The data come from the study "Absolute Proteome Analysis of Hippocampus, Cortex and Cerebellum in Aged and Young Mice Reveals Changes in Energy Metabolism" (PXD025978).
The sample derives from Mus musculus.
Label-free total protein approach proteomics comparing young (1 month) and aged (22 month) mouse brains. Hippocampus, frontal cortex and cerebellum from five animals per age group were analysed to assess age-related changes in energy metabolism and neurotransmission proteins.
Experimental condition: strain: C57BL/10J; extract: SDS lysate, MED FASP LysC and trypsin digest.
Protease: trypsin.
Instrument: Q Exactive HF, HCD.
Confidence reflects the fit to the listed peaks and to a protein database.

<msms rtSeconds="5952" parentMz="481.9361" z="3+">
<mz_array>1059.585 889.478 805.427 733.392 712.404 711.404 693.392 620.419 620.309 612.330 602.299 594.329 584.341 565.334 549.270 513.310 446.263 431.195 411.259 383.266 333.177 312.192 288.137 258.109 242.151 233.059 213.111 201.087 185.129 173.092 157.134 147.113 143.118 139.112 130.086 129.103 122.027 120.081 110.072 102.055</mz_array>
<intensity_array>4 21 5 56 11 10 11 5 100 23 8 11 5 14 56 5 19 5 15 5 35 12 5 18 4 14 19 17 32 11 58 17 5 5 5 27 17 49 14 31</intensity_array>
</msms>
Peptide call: ALAEGLGVIACIGEK (prob. 0.99)
Calculated monoisotopic mass: 1442.7803 Da
Precursor mass error: +4.3 ppm
Matched intensity: 75%
Bonds covered: 10 of 14
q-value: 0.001
Source protein: Triosephosphate isomerase (Tpi1, P17751)
Location: 117-131
Observed mass: 1442.786 Da
Cleavage: one end was not made by the enzyme
Residues the ladder does not order: A1-L2, A3-E4, G5-L6, G13-E14
Fragment assignments: {"y1 +K": 147.113, "y3 +GE": 333.177, "y4 +I": 446.263, "y5 +C": 549.270, "y6 +A": 620.309, "y7 +I": 733.392, "y9 +GV": 889.478, "y11 +GL": 1059.585, "b2 +AL": 185.129, "b7": 612.330, "b8 +V": 711.404, "y1-H2O": 129.103, "y1-NH3": 130.086, "y6-H2O": 602.299, "b7-H2O": 594.329, "b8-H2O": 693.392, "a2": 157.134, "a7": 584.341, "AE-CO internal": 173.092, "AE internal": 201.087, "AEG internal": 258.109, "IAC internal": 288.137, "LGVI internal": 383.266, "Imm-E": 102.055}